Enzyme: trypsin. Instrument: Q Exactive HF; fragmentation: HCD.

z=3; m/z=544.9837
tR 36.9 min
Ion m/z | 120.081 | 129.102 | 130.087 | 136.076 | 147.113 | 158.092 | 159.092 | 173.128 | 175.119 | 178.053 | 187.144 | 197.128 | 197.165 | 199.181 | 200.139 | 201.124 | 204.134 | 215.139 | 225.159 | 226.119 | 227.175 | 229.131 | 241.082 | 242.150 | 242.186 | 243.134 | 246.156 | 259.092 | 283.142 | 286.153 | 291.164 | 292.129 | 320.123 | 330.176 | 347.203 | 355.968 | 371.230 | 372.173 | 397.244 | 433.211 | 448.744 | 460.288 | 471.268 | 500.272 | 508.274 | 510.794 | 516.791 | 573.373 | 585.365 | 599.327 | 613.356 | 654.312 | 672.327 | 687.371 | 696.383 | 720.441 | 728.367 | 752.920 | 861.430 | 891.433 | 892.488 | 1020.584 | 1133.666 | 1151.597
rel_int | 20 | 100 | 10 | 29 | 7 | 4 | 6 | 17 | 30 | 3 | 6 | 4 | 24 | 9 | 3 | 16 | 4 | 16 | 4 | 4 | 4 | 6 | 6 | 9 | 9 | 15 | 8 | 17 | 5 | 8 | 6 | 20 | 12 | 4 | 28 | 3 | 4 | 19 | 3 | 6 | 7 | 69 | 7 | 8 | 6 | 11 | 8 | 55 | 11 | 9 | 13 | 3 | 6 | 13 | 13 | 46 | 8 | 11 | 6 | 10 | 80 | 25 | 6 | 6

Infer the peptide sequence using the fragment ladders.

The precursor sits at m/z 544.9837 with charge 3+, so the neutral mass is 1631.929 Da.

From the C-terminus, the y series, with water plus one proton (19.018) as its origin:
y1 175.119: +156.101 = R
y2 246.156: +71.037 = A
y3 347.203: +101.047 = T
y4 460.288: +113.085 = L/I
y5 573.373: +113.085 = L/I
y6 720.441: +147.068 = F
y7 892.488: +172.047 = D(+57.02)
y8 1020.584: +128.096 = K
y9 1133.666: +113.082 = L/I
Gap from the last y ion to MH+: 499.27 = unidentified residues

The b-ion series, read from the N-terminus, with a start of 1.007 (one proton):
b2 242.186: +241.179 = perhaps K + L/I (order unknown)
b3 371.230: +129.044 = E
b4 500.272: +129.042 = E
b5 613.356: +113.084 = L/I

Reading, N- to C-terminus: <241.179>EELKD[Carbamidomethyl]FLLTAR (unresolved stretches are given as masses). I and L are not distinguished.

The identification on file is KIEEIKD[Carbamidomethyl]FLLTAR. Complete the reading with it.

KI accounts for the 241.179 gap (calc. 241.179).
The peptide's calculated mass is 1631.925 Da.

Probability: 90%
Interpreted peaks: imm F (120.081); y1-NH3 (158.092); y1 (175.119); internal LT-CO (187.144); internal LT-H2O (197.128); internal LL-CO (199.181); internal LT (215.139); b2-NH3 (225.159); internal LL (227.175); y2-NH3 (229.131); internal EE-H2O (241.082); b2 (242.186); internal IE (243.134); y2 (246.156); internal EE (259.092); internal D[Carbamidomethyl]F-CO (292.129); internal D[Carbamidomethyl]F (320.123); y3-NH3 (330.176); y3 (347.203); b3 (371.230); internal D[Carbamidomethyl]FL (433.211); b7-NH3(2+) (448.744); y4 (460.288); b4 (500.272); y8(2+) (510.794); y5 (573.373); a5 (585.365); b5 (613.356); y11-H2O(2+) (687.371); y11(2+) (696.383); y6 (720.441); y12(2+) (752.920); y7 (892.488); y8 (1020.584); y9 (1133.666)